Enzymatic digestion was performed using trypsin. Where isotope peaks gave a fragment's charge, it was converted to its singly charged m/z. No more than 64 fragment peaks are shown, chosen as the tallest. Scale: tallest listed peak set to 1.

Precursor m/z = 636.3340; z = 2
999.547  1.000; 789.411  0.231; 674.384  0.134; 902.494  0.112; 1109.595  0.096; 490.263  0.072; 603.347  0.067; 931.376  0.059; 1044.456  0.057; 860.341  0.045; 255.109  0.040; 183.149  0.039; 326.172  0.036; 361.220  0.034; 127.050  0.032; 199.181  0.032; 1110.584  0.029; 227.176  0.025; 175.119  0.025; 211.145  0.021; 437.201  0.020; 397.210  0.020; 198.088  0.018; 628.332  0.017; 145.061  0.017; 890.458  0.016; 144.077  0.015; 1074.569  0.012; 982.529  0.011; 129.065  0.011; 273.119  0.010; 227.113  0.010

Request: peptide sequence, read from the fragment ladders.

For the precursor at m/z 636.3340 in charge state 2+, the neutral mass is 1270.653 Da.

y series (read from the C-terminus; start 19.018, water plus a proton):
y1 175.119: +156.101 = R
y3 361.220: +186.101 = a gap that may be S + V (this step gives no order)
y4 490.263: +129.043 = E
y5 603.347: +113.084 = L/I
y6 674.384: +71.037 = A
y7 789.411: +115.027 = D
y8 902.494: +113.083 = L/I
y9 999.547: +97.053 = P
MH+ minus the last y ion: 272.11 = an open gap

Reading the b ions from the N-terminus, with a proton (1.007) as the start:
b2 145.061: +144.054 = a gap that may be G + S (this step gives no order)
b3 273.119: +128.058 = Q

Putting the steps together: (144.054 Da)QPLDALE(186.101 Da)R. This is not a full sequence. Mass does not tell L from I, so L stands for either.

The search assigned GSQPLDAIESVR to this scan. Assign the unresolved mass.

The gap of 144.054 is GS, calculated 144.053.
The gap of 186.101 is SV, calculated 186.100.
Its calculated mass is 1270.652 Da, and the precursor gives 1270.653.

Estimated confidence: 99%
Peak identities: 175.12 y1, 361.22 y3, 490.26 y4, 603.35 y5, 674.38 y6, 789.41 y7, 902.49 y8, 999.55 y9, 145.06 b2, 273.12 b3, 982.53 y9-NH3, 1109.60 y10-H2O, 1110.58 y10-NH3, 127.05 b2-H2O, 255.11 b3-H2O, 183.15 internal-PL-CO, 211.15 internal-PL, 326.17 internal-PLD, 397.21 internal-PLDA